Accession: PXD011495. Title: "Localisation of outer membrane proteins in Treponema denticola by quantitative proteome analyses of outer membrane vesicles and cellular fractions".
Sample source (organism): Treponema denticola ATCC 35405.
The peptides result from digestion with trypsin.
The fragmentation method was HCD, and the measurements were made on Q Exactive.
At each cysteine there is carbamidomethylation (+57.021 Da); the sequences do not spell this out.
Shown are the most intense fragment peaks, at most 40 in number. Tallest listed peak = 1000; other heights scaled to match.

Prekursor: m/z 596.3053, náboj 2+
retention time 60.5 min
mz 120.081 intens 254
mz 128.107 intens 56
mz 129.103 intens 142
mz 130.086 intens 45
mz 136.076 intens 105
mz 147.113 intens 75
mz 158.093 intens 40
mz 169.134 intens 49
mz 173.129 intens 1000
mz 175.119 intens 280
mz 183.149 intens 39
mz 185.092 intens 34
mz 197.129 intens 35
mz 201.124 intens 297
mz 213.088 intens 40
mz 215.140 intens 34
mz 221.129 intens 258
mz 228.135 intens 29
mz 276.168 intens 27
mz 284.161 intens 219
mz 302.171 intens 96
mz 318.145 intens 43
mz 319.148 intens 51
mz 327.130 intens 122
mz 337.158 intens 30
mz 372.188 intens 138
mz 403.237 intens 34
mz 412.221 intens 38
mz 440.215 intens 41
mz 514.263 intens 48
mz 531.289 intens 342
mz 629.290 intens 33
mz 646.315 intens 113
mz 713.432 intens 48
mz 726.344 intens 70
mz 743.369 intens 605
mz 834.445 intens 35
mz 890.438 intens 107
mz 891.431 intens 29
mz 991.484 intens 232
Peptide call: SITFPDNLER (prob. 0.99)
Mods: none | Calculated monoisotopic mass: 1190.5932 Da | Precursor mass error: +2.4 ppm | Explained intensity: 79% | Bond coverage: 6 of 9 | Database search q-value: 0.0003 | Order not shown by the fragments: S1-I2, N7-E9
Annotated peaks: 120.081 (imm(F)); 158.093 (y1-NH3); 173.129 (a2); 175.119 (y1); 185.092 (int PD-CO); 197.129 (int IT-H2O); 201.124 (b2); 213.088 (int PD); 215.140 (int IT); 228.135 (int NL); 284.161 (b3-H2O); 302.171 (b3); 327.130 (int PDN); 372.188 (y6++); 440.215 (int PDNL); 514.263 (y4-NH3); 531.289 (y4); 629.290 (y5-NH3); 646.315 (y5); 726.344 (y6-NH3); 743.369 (y6); 890.438 (y7); 991.484 (y8)